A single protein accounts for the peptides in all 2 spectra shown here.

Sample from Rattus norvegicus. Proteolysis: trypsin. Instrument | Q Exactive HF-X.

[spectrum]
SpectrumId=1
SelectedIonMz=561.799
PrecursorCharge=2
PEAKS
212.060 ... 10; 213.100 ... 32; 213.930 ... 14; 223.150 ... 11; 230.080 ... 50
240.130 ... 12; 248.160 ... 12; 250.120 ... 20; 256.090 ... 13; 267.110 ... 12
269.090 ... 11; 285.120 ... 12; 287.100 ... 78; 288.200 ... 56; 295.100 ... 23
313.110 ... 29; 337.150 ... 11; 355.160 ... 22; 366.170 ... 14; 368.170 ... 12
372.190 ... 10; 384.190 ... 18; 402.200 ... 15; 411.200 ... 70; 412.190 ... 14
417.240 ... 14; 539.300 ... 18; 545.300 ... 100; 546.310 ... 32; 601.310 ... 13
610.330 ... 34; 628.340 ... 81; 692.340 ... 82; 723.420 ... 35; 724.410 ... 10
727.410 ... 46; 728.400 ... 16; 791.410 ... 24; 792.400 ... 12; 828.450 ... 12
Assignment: DNGLLAKPTHG
Estimated confidence: very high, 99%
Annotated peaks:
* 213.10 = y2
* 230.08 = b2
* 269.09 = b3-H2O
* 287.10 = b3
* 411.20 = y4
* 539.30 = y5
* 610.33 = y6
* 723.42 = y7

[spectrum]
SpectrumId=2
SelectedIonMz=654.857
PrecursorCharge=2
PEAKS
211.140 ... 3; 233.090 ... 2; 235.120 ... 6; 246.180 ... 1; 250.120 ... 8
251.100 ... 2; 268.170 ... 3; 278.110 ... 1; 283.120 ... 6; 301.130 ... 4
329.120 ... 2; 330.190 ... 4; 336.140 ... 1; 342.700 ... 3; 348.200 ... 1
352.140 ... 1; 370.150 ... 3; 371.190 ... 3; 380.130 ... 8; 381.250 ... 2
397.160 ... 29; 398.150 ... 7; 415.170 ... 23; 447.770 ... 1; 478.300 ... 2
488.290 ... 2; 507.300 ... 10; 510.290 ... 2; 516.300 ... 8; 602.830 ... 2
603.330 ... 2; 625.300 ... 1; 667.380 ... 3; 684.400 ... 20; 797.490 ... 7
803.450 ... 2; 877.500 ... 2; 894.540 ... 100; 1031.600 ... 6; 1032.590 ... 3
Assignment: NYHPLPVALER
Estimated confidence: very high, 99%
Annotated peaks:
* 250.12 = a2
* 278.11 = b2
* 301.13 = int. YH
* 342.70 = y6++
* 348.20 = int. HPL
* 381.25 = int. LPVA
* 397.16 = b3-H2O
* 398.15 = b3-NH3
* 415.17 = b3
* 447.77 = y8++
* 478.30 = int. PLPVA
* 488.29 = y4
* 507.30 = y9-H2O++
* 510.29 = int. PVALE
* 516.30 = y9++
* 625.30 = b5
* 667.38 = y6-NH3
* 684.40 = y6
* 797.49 = y7
* 877.50 = y8-NH3
* 894.54 = y8
* 1031.60 = y9

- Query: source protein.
  Ornithine aminotransferase, mitochondrial (Oat, P04182).

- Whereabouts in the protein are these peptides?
  NYHPLPVALER (54-64), DNGLLAKPTHG (399-409).

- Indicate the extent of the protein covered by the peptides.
  They cover 22 of 439 residues (5%).